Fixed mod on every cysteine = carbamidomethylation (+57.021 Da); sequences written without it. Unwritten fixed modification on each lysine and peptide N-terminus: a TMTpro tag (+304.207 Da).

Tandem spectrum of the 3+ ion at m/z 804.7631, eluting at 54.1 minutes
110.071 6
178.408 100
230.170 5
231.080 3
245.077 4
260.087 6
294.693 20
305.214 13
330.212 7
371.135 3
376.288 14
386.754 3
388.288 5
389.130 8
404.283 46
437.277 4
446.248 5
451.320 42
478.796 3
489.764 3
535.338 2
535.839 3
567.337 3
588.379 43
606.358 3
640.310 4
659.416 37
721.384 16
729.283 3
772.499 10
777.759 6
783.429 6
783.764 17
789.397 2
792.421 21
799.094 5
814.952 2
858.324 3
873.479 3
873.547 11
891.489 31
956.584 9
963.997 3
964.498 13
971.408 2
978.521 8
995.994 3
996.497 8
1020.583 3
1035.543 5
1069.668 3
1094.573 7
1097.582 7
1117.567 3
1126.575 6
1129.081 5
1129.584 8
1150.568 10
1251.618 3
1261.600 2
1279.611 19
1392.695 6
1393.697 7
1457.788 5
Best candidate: VW[Oxidation]DAVSGDELM[Oxidation]TLAHK (good)
PTMs: oxidation on W2 and oxidation on M11
Calculated monoisotopic mass: 2411.2652 Da
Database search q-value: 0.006
Protein: Serine-threonine kinase receptor-associated protein (STRAP, Q9Y3F4)
Precursor neutral mass: 2411.267 Da
Residues the ladder does not order: none
What each peak is: y1 at 451.320 | y2 at 588.379 | y2^2 at 294.693 | y3 at 659.416 | y3^2 at 330.212 | y4 at 772.499 | y4^2 at 386.754 | y5 at 873.547 | y5^2 at 437.277 | y6 at 1020.583 | y7^2 at 567.337 | b1 at 404.283 | b2 at 606.358 | b3 at 721.384 | b4 at 792.421 | b5 at 891.489 | b6 at 978.521 | b7 at 1035.543 | b8 at 1150.568 | b9 at 1279.611 | b10 at 1392.695 | y6-64 at 956.584 | y7-64 at 1069.668 | y7-64^2 at 535.338 | y11-64 at 1457.788 | y15-18^2 at 995.994 | y15-17^2 at 996.497 | b5-18 at 873.479 | b9-18 at 1261.600 | a1 at 376.288 | a9 at 1251.618 | precursor-64^3 at 783.429 | precursor-17^3 at 799.094 | int(DE) at 245.077 | int(SGD) at 260.087 | int(SGDE) at 389.130 | imm(H) at 110.071 | whole tag at 305.214 | y7-64^2 M+1 at 535.839 | precursor-64^3 M+1 at 783.764 | b10 M+1 at 1393.697

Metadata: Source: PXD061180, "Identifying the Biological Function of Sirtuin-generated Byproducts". The material is from Homo sapiens. Sample details: strain: HCT116; material: cell lysate; extract: soluble fraction after 48-58 °C heat gradient; multiplexed treatments: water control, O-acetyl-ADP-ribose, ADP-ribose, nicotinamide, NAD, AMP (1 mM each). Proteins were subjected to digestion with trypsin. Acquisition details: instrument Orbitrap Fusion Lumos, fragmentation HCD.